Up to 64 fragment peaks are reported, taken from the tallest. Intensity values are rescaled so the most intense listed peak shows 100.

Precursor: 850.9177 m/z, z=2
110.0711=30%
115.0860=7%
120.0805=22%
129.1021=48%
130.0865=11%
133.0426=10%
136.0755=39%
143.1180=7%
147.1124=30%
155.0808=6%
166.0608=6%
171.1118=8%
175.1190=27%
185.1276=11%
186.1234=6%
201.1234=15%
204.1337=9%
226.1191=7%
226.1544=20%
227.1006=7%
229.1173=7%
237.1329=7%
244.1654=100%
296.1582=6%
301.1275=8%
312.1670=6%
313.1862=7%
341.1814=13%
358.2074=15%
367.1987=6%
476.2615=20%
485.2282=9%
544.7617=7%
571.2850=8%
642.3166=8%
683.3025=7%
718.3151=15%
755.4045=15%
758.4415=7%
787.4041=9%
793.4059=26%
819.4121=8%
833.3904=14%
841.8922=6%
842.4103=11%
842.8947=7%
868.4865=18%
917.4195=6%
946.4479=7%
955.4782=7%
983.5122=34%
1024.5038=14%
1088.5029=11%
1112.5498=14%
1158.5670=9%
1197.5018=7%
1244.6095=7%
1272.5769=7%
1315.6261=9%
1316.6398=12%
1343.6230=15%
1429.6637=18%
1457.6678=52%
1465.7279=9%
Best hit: DGRLEALLDEC[+57.0215]ANPK
Confidence in the match: high
Molecular formula: C70H117N21O26S
Error: +0.5 ppm
From protein: Divergent protein kinase domain 2A (DIPK2A, Q8NDZ4)
Protein positions: 392-406
Taxon: Homo sapiens
Observed mass: 1699.821 Da
Residues the ladder does not order: G2-E5
Peak labels:
- 129.1021: y1-18
- 130.0865: y1-17
- 133.0426: imm C(cam)
- 147.1124: y1
- 185.1276: AL internal
- 201.1234: LD-28 internal
- 226.1544: y2-18
- 229.1173: LD internal
- 244.1654: y2
- 341.1814: y3-17
- 358.2074: y3
- 571.2850: b5
- 642.3166: b6
- 718.3151: y6
- 755.4045: b7
- 793.4059: y14^2+
- 842.4103: prec-17^2+
- 868.4865: b8
- 983.5122: b9
- 1112.5498: b10
- 1272.5769: b11
- 1315.6261: a12
- 1316.6398: a12 isotope
- 1343.6230: b12
- 1429.6637: a13
- 1457.6678: b13

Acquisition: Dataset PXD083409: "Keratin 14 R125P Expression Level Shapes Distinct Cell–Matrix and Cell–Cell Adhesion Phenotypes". Sample origin: Homo sapiens. Recorded for this sample: material: integrin adhesion complexes from keratinocytes; time: 72 h culture; extract: DTBP-crosslinked integrin adhesion complex isolation, in-gel trypsin digestion. The enzyme used for digestion was trypsin. Acquisition was done on Q Exactive HF.